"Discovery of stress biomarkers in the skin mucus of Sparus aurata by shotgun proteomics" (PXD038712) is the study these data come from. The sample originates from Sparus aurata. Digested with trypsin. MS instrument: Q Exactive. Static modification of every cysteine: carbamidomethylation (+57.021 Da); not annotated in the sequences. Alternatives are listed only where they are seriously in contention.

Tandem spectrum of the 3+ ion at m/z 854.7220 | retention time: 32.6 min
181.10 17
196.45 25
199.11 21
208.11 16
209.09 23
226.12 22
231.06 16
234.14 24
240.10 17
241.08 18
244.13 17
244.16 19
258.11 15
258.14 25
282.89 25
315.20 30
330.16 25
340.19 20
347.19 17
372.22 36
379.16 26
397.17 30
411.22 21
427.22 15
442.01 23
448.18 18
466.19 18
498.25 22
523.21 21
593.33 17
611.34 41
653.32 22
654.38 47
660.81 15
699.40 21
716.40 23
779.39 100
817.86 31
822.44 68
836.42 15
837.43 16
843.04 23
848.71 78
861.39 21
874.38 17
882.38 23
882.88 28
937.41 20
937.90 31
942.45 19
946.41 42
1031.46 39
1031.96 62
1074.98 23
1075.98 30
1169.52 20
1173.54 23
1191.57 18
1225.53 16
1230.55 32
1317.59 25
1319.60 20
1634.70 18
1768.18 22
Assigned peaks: b2-H2O (208.11), b2-NH3 (209.09), b2 (226.12), y2-H2O (258.14), y3-NH3 (330.16), y3 (347.19), b4-NH3 (397.17), b7-H2O (653.32), y14(2+) (817.86), prec-H2O(3+) (848.71), y7 (861.39), y15(2+) (882.38), y15(2+) 13C (882.88), y16-H2O(2+) (937.41), y16-NH3(2+) (937.90), y16(2+) (946.41), y18(2+) (1031.46), y18(2+) 13C (1031.96), y19(2+) (1074.98), y10-NH3 (1173.54), b12-H2O (1225.53), y11 (1319.60), y14 (1634.70)
Peptide: QPSTSGLQEGEEESNKEEQQAEK (0.90)
Modified residues: none | Chemical formula: C102H164N30O47 | Calculated monoisotopic mass: 2561.1365 Da | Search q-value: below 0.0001 | Species: Sparus aurata | Observed mass: 2561.144 Da | Residues whose order the peaks leave open: Q1-P2, S3-T4, G6-L7, G10-E12, E13-K16, E17-Q20, A21-K23